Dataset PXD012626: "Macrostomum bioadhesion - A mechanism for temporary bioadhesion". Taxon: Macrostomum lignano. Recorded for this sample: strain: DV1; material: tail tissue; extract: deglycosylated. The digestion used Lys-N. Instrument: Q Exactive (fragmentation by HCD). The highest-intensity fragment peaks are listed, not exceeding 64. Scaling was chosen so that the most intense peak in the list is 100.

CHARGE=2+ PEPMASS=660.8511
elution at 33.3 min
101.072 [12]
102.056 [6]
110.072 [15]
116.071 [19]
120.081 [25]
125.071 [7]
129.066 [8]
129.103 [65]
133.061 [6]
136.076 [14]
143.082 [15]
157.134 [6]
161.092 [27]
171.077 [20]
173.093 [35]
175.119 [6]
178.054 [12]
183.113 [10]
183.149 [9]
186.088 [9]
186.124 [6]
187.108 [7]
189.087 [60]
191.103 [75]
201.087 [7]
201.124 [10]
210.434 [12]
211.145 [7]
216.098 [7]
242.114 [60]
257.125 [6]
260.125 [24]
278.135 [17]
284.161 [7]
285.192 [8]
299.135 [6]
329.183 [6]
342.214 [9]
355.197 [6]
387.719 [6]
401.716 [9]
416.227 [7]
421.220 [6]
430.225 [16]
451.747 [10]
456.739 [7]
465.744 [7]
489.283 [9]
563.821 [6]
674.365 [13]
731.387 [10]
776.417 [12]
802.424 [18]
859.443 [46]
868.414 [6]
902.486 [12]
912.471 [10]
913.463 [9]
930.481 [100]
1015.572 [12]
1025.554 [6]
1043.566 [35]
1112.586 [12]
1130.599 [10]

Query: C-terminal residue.
Alanine, written A.

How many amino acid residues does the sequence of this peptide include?
A total of 15 residues.

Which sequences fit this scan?
KGVGFGQGAGALSTA (99%)

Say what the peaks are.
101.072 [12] Q immonium
102.056 [6] ?
110.072 [15] ?
116.071 [19] ?
120.081 [25] F immonium
125.071 [7] ?
129.066 [8] internal GA
129.103 [65] ?
133.061 [6] ?
136.076 [14] ?
143.082 [15] ?
157.134 [6] ?
161.092 [27] internal ST-CO
171.077 [20] internal ST-H2O
173.093 [35] y2-H2O
175.119 [6] ?
178.054 [12] ?
183.113 [10] internal LS-H2O
183.149 [9] ?
186.088 [9] internal GQ
186.124 [6] b2
187.108 [7] ?
189.087 [60] internal ST
191.103 [75] y2
201.087 [7] ?
201.124 [10] internal LS
210.434 [12] ?
211.145 [7] ?
216.098 [7] ?
242.114 [60] ?
257.125 [6] internal QGA
260.125 [24] y3-H2O
278.135 [17] y3
284.161 [7] ?
285.192 [8] b3
299.135 [6] ?
329.183 [6] internal GALS
342.214 [9] b4
355.197 [6] ?
387.719 [6] ?
401.716 [9] b9++
416.227 [7] ?
421.220 [6] b10-H2O++
430.225 [16] b10++
451.747 [10] ?
456.739 [7] b11-H2O++
465.744 [7] b11++
489.283 [9] b5
563.821 [6] ?
674.365 [13] b7
731.387 [10] b8
776.417 [12] ?
802.424 [18] b9
859.443 [46] b10
868.414 [6] ?
902.486 [12] a11
912.471 [10] b11-H2O
913.463 [9] b11-NH3
930.481 [100] b11
1015.572 [12] a12
1025.554 [6] b12-H2O
1043.566 [35] b12
1112.586 [12] b13-H2O
1130.599 [10] b13

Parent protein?
Uncharacterized protein (BOX15_Mlig014215g1, A0A267EQK6), residues 179 to 193; the same sequence is also encoded elsewhere (other genes: 1).

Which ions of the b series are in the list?
b2, b3, b4, b5, b7, b8, b9, b10, b11, b12 and b13.

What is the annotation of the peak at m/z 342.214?
What appears at m/z 342.214 is b4, namely the first 4 residues (KGVG), charge 1+.

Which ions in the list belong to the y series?
y2 and y3.